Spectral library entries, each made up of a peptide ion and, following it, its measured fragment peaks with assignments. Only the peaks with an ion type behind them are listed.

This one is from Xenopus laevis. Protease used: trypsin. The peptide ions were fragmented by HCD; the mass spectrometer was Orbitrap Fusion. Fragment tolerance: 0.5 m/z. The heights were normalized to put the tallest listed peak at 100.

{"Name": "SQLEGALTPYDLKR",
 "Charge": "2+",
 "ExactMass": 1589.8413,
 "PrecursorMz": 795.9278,
 "mz_array": [136.03, 175.08, 216.11, 329.23, 416.30, 791.35, 792.42, 892.43, 1005.52, 1006.44, 1133.65, 1134.61, 1262.68, 1375.89],
 "intensity_array": [33, 55, 95, 42, 27, 100, 47, 53, 44, 34, 59, 29, 49, 27],
 "ion": ["imm(Y)", "y1+", "b2+", "b3+", "y3+", "y6+", "y6+ 13C", "y7+", "y8+", "y8+ 13C", "y10+", "y10+ 13C", "y11+", "y12+"]}
Estimated probability: 99%

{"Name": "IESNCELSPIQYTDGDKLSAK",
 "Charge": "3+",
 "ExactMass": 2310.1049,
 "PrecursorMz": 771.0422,
 "mz_array": [129.19, 136.11, 147.10, 215.09, 243.13, 305.16, 416.21, 546.28, 659.24, 660.88, 718.54, 762.00, 818.75, 833.57, 934.66, 1035.19, 1097.58, 1098.53, 1099.68, 1208.61, 1225.64, 1226.66, 1435.75],
 "intensity_array": [39, 23, 23, 100, 42, 20, 23, 18, 20, 21, 78, 77, 31, 37, 51, 27, 44, 29, 36, 26, 28, 16, 34],
 "ion": ["y1-H2O+", "imm(Y)", "y1+", "a2+", "b2+", "y3+", "a4+", "y5+ or y15+++", "b6-NH3+", "y12-H2O++", "y7+ or y13++", "y14++", "y15++", "y8+", "y17++ or y9+", "y19++", "y10+", "y10+ 13C", "y20++", "y11-NH3+", "y11+", "y11+ 13C", "y13+"]}
Estimated probability: 99%